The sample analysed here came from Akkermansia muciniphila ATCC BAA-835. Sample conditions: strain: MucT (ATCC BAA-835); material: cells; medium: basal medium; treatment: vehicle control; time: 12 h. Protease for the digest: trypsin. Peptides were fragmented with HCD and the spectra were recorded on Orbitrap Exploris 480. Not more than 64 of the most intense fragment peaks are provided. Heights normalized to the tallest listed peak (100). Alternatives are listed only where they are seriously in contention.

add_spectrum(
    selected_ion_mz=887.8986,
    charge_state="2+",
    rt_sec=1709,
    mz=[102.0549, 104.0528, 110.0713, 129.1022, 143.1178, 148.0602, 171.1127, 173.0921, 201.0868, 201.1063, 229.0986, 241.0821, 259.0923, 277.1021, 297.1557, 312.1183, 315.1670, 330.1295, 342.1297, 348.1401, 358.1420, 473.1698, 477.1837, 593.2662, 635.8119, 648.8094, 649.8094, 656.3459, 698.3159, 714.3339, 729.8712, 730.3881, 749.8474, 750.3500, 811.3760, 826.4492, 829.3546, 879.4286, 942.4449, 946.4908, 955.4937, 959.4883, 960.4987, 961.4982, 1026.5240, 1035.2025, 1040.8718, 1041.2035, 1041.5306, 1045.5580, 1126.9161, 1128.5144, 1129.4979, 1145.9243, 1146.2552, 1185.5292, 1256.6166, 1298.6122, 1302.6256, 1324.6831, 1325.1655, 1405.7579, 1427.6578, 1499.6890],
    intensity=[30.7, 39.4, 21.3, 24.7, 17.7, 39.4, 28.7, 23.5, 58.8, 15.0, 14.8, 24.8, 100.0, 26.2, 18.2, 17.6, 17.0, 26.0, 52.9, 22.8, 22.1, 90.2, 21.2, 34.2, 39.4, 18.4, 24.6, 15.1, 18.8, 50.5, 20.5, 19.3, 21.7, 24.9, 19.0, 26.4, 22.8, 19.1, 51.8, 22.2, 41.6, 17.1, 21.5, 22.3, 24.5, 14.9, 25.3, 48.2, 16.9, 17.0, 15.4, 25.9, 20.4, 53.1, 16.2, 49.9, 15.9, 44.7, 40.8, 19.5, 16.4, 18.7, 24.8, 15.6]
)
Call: MPEDPKMIGEGIEAEE
Reliability: 99%
Mods: none | Formula: C74H119N17O29S2 | Matched intensity: 59% | Bond coverage: 12 of 15 | Protein match: General substrate transporter (Amuc_0419, B2UNE5) | Protein's organism: Akkermansia muciniphila | Measured neutral mass: 1773.783 Da
What each peak is: 102.0549 imm. E, 104.0528 imm. M, 143.1178 IG-CO internal, 148.0602 y1, 171.1127 IG internal, 173.0921 EA-CO internal, 201.0868 EA internal, 201.1063 a2, 229.0986 b2, 259.0923 y2-H2O, 277.1021 y2, 330.1295 y3-H2O, 342.1297 PED internal, 348.1401 y3, 358.1420 b3, 473.1698 b4, 477.1837 y4, 593.2662 b11^2+, 649.8094 b12^2+, 656.3459 PKMIGE internal, 698.3159 b6, 714.3339 b13^2+, 749.8474 b14^2+, 750.3500 b14^2+ isotope, 829.3546 b7, 942.4449 b8, 1128.5144 b10, 1185.5292 b11, 1298.6122 b12, 1302.6256 y12, 1427.6578 b13